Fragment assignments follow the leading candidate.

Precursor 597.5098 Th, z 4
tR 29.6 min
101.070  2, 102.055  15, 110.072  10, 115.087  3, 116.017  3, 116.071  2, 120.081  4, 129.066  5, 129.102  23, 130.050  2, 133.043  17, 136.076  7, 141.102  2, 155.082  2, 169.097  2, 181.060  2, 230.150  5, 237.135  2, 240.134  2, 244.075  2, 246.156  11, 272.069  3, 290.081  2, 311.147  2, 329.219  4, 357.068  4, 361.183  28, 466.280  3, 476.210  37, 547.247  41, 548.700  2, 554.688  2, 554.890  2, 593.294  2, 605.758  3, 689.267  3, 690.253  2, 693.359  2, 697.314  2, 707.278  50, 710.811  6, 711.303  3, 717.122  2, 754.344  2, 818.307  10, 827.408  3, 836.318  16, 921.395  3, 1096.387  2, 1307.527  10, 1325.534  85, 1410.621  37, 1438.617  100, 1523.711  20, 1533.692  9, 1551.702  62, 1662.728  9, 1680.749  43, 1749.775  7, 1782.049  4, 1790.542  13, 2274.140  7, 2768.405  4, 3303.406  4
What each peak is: 246.156 [y2 +RA], 361.183 [y3 +D], 476.210 [y4 +D], 547.247 [y5 +A], 707.278 [y6 +C(cam)], 836.318 [y7 +E], 230.150 [b2 +TK], 329.219 [b3 +V], 466.280 [b4 +H], 605.758 [b10^2], 1325.534 [b11 +D], 1438.617 [b12 +L], 1551.702 [b13 +L], 1680.749 [b14 +E], 689.267 [y6-H2O], 690.253 [y6-NH3], 818.307 [y7-H2O], 1307.527 [b11-H2O], 710.811 [b12-H2O^2], 711.303 [b12-NH3^2], 1533.692 [b13-H2O], 1662.728 [b14-H2O], 1410.621 [a12], 1523.711 [a13], 237.135 [int(VH)], 272.069 [int(EC(cam)-H2O)], 290.081 [int(EC(cam))], 102.055 [E immonium], 110.072 [H immonium], 133.043 [C(cam) immonium]
Ranking:
* TKVHTEC(cam)C(cam)HGDLLEC(cam)ADDRA	firm, 99%
Modifications: carbamidomethylation on C7, carbamidomethylation on C8 and carbamidomethylation on C15
Theoretical neutral mass: 2386.0100 Da
Precursor error: +0.0 ppm
Explained intensity: 83%
Organism: Homo sapiens
Stretches of unproven order: T1-K2, T5-G10, R19-A20

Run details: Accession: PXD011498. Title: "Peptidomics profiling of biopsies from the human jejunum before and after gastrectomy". The sample was obtained from Homo sapiens. No enzymatic digestion preceded the measurement of these peptides. Data acquired on Q Exactive.